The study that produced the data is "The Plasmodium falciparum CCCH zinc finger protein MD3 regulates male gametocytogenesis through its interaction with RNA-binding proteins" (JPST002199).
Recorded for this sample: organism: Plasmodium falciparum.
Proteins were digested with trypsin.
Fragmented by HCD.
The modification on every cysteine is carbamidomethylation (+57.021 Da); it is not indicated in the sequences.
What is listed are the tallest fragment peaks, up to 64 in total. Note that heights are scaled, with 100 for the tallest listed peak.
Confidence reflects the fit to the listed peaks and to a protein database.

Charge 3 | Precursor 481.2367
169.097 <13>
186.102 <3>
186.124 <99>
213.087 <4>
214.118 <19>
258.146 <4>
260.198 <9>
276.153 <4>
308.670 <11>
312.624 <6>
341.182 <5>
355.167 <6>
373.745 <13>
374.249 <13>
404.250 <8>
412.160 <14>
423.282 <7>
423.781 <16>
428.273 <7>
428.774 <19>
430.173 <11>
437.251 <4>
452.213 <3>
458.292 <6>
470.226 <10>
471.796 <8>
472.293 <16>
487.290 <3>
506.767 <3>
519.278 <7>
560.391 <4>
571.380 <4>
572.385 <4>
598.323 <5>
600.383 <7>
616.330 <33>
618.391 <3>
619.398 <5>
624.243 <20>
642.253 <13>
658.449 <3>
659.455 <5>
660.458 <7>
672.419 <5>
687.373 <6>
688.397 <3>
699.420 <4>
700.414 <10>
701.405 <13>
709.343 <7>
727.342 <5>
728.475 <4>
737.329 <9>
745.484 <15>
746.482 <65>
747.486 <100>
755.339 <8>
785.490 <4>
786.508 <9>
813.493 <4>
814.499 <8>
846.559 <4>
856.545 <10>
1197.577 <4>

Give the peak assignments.
258.15 y2-H2O, 276.15 y2, 308.67 y5(2+), 312.62 b5-H2O(2+), 341.18 internal PDK, 404.25 y3, 412.16 b3-H2O, 430.17 b3, 470.23 internal PDKE, 506.77 y9(2+), 519.28 y4, 598.32 y5-H2O, 616.33 y5, 624.24 b5-H2O, 642.25 b5, 687.37 y6, 727.34 a6, 737.33 b6-H2O, 755.34 b6

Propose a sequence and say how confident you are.
EYHPDIAPDKEK, probability 0.99

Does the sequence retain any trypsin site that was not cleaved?
1 missed: after K10.

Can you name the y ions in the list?
y2, y3, y4, y5, y6 and y9.

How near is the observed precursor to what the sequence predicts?
Taking 481.2368 as the calculated m/z, the error equals -0.2 ppm.